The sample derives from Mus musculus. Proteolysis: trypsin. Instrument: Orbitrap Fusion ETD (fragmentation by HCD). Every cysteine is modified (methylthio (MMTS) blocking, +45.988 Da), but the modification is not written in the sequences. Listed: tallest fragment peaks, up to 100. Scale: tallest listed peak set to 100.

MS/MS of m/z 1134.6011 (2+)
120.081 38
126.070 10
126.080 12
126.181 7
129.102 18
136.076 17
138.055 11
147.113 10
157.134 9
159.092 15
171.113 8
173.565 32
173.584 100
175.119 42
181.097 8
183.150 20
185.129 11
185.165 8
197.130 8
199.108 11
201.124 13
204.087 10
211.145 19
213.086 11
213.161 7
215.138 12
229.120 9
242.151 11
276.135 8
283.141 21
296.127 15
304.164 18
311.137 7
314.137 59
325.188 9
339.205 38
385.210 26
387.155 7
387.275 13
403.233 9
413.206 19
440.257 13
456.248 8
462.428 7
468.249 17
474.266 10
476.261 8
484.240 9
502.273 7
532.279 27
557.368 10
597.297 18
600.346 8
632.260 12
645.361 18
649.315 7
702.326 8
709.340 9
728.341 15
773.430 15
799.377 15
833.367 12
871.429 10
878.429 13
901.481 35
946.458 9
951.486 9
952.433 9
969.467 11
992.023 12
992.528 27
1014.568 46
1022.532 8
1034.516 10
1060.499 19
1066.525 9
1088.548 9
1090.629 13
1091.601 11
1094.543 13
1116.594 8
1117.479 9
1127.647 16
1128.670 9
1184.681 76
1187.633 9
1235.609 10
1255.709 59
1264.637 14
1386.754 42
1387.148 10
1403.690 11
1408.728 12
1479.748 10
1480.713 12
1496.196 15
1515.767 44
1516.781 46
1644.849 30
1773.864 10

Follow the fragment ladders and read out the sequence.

From precursor m/z 1134.6011 and charge 2+, the neutral mass comes to 2267.188 Da.

Take water plus a proton (19.018) as the start and read the y series from the C-terminus:
y1 175.119: +156.101 = R
y2 304.164: +129.045 = E
y3 403.233: +99.069 = V
y4 532.279: +129.046 = E
y5 645.361: +113.082 = L/I
y6 773.430: +128.069 = Q
y7 901.481: +128.051 = Q
y8 1014.568: +113.087 = L/I
y9 1127.647: +113.079 = L/I
y10 1184.681: +57.034 = G
y11 1255.709: +71.028 = A
y12 1386.754: +131.045 = M
y14 1644.849: +258.095 = a gap consistent with E + E
What remains between the final y ion and the whole peptide (MH+)? 623.35 = an open gap

From these steps alone: {623.35}{258.095}MAGLLQQLEVER. L stands for leucine or isoleucine, which have the same mass.

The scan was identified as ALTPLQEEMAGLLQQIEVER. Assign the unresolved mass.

- ALTPLQ: calculated 623.364, observed 623.35
- EE: calculated 258.085, observed 258.095
The whole peptide comes to 2267.183 Da, against 2267.188 measured.

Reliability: 0.99
Labelled peaks: a2+ (157.134) | y1+ (175.119) | b2+ (185.129) | int AGL (242.151) | y2+ (304.164) | int PLQ (339.205) | int QEE (387.155) | y3+ (403.233) | int TPLQ (440.257) | int PLQE (468.249) | y4+ (532.279) | int PLQEE (597.297) | y5+ (645.361) | y6+ (773.430) | y15-NH3++ (878.429) | y7+ (901.481) | y17++ (992.023) | y17++ isotope (992.528) | y8+ (1014.568) | b10-H2O+ (1066.525) | y9+ (1127.647) | y10+ (1184.681) | y11+ (1255.709) | y12+ (1386.754) | y14+ (1644.849)